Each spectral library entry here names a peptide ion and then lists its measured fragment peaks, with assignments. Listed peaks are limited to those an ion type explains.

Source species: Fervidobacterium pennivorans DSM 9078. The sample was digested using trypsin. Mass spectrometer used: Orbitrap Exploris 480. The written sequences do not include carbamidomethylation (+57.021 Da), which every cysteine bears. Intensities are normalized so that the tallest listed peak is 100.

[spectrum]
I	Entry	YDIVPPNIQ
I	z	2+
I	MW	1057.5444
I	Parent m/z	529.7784
m/z|интенсивность|отнесение
130.050|37|y1-NH3
136.076|100|immonium Y
147.076|62|y1
251.101|17|a2
260.160|12|y2
279.097|46|b2
309.155|43|PPN internal
325.185|15|PNI internal
392.181|34|b3
422.239|24|PPNI internal
471.256|17|y4
551.281|11|y5-NH3
568.308|86|y5
Certainty: 99%

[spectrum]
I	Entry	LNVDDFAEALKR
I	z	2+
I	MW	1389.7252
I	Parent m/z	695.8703
m/z|интенсивность|отнесение
120.081|34|immonium F
175.119|33|y1
186.123|19|NV-CO internal
200.139|11|a2
211.107|17|b2-NH3
214.118|8|NV internal
228.134|100|b2
303.214|6|y2
327.202|6|b3
330.129|4|VDD internal
416.297|4|y3
425.205|4|b4-NH3
475.259|5|y8++
487.334|17|y4
532.773|7|y9++
582.307|11|y10++
616.376|18|y5
639.327|10|y11++
687.417|35|y6
775.362|8|b7
834.482|38|y7
949.509|43|y8
1046.522|5|y9-H2O
1047.518|6|y9-NH3
1064.536|85|y9
1163.605|49|y10
1277.645|9|y11
Certainty: 99%

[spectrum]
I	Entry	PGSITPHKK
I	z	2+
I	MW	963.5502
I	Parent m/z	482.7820
m/z|интенсивность|отнесение
127.087|10|a2
129.102|100|y1-H2O
130.086|13|y1-NH3
147.113|24|y1
155.081|22|b2
224.103|4|b3-H2O
240.134|14|GSI-H2O internal
242.114|14|b3
258.145|5|GSI internal
275.207|11|y2
327.203|6|a4
337.187|7|b4-H2O
355.194|3|b4
363.214|10|PHK internal
409.729|4|b8++
412.267|7|y3
456.244|3|b5
473.778|7|p-H2O++
509.320|21|y4
610.368|10|y5
723.451|4|y6
810.483|13|y7
849.498|5|y8-H2O
867.504|39|y8
Certainty: 99%